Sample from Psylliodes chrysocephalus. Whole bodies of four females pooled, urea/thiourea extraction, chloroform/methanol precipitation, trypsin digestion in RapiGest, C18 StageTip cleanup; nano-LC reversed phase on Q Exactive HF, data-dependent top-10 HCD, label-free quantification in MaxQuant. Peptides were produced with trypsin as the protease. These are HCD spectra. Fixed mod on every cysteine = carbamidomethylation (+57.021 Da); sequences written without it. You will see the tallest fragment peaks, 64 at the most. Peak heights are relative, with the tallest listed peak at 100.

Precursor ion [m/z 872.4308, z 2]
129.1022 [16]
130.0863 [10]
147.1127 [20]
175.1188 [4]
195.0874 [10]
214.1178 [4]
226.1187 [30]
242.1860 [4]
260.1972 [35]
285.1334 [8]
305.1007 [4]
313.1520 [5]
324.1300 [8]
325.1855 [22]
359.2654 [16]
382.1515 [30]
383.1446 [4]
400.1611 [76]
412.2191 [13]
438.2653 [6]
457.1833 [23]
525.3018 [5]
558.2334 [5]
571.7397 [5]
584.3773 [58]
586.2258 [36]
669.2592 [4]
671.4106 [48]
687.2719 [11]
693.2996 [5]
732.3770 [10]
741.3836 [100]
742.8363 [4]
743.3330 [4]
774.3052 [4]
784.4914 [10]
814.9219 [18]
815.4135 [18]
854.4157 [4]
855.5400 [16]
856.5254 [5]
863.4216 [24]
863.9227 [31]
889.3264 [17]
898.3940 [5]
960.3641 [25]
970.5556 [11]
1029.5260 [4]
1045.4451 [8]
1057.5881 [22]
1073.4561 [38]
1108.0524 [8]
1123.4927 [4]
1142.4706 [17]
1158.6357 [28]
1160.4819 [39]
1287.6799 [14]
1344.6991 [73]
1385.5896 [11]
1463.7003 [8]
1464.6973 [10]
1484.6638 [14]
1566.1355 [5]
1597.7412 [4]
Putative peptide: DFHGETSDAISPQVLK
How sure: confident
Modifications: none
Precursor mass error: -0.3 ppm
Share of listed intensity explained: 89%
Bond coverage: 14 of 15
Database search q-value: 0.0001
Source protein: GTP:AMP phosphotransferase, mitochondrial (Adk3, A0A9P0CI29)
Neutral mass: 1742.847 Da
Residues whose order the peaks leave open: P12-Q13
Ion assignments: 129.1022 -> y1-H2O | 130.0863 -> y1-NH3 | 147.1127 -> y1 | 195.0874 -> int. HG | 226.1187 -> int. PQ | 242.1860 -> y2-H2O | 260.1972 -> y2 | 285.1334 -> int. FH | 313.1520 -> int. SPQ | 324.1300 -> int. HGE | 325.1855 -> int. PQV | 359.2654 -> y3 | 382.1515 -> b3-H2O | 400.1611 -> b3 | 412.2191 -> int. SPQV | 457.1833 -> b4 | 558.2334 -> a5 | 571.7397 -> b11-H2O++ | 584.3773 -> y5 | 586.2258 -> b5 | 669.2592 -> b6-H2O | 671.4106 -> y6 | 687.2719 -> b6 | 693.2996 -> b13++ | 732.3770 -> y14-H2O++ | 741.3836 -> y14++ | 742.8363 -> b14++ | 743.3330 -> b14++ isotope | 774.3052 -> b7 | 784.4914 -> y7 | 814.9219 -> y15++ | 863.4216 -> precursor-H2O++ | 863.9227 -> precursor-NH3++ | 889.3264 -> b8 | 960.3641 -> b9 | 970.5556 -> y9 | 1057.5881 -> y10 | 1073.4561 -> b10 | 1142.4706 -> b11-H2O | 1158.6357 -> y11 | 1160.4819 -> b11 | 1287.6799 -> y12 | 1344.6991 -> y13 | 1385.5896 -> b13 | 1484.6638 -> b14 | 1597.7412 -> b15